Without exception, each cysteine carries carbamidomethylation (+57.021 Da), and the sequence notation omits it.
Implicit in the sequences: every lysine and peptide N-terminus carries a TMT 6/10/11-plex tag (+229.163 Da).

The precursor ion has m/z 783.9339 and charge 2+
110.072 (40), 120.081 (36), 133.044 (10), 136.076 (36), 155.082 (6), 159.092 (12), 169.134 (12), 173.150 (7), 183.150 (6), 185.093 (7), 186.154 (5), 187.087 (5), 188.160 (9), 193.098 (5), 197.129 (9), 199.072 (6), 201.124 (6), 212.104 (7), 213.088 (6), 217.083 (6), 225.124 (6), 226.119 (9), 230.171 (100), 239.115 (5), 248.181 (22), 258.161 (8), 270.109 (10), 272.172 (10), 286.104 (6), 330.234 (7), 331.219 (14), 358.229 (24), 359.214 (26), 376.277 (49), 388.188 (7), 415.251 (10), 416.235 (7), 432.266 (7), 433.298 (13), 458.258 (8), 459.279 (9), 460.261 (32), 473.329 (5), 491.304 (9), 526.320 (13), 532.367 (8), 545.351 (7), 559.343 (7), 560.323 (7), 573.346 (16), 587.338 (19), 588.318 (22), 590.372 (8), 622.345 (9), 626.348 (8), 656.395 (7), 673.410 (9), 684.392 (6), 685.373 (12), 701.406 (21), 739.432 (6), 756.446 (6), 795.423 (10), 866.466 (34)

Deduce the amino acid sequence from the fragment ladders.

The precursor, m/z 783.9339 with charge state 2+, has neutral mass 1565.853 Da.

Stepping through the y ions from the C-terminus, beginning from water plus a proton (19.018):
y1 376.277: +357.259 = K(+229.16)
y2 491.304: +115.027 = maybe D
y3 622.345: +131.041 = M
y5 866.466: +244.121 = maybe F + P, or L/I + M; order not shown
Remaining mass between the last y ion and MH+: 700.39 = an open gap

b series, N-terminal end first, starting from the mass of a proton (1.007):
b1 359.214: +358.207 = E with the terminal +229.16
b2 460.261: +101.047 = T
b3 573.346: +113.085 = L/I
b4 701.406: +128.060 = Q

These singly charged ions give only part of the sequence: ETLQ<244.121>M<115.027>K. Mass does not tell L from I, so L stands for either.

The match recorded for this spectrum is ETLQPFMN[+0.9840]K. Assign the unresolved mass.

The gap of 244.121 is PF, calculated 244.121.
The gap of 115.027 is N[+0.9840], calculated 115.027.
Whole peptide: calculated 1565.853 Da, measured 1565.853.

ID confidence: 99%
Peak identities: 120.081 is Imm-F, 230.171 is cleaved tag, 331.219 is a1, 359.214 is b1, 376.277 is y1, 432.266 is a2, 460.261 is b2, 491.304 is y2, 545.351 is a3, 573.346 is b3, 622.345 is y3, 673.410 is a4, 701.406 is b4, 866.466 is y5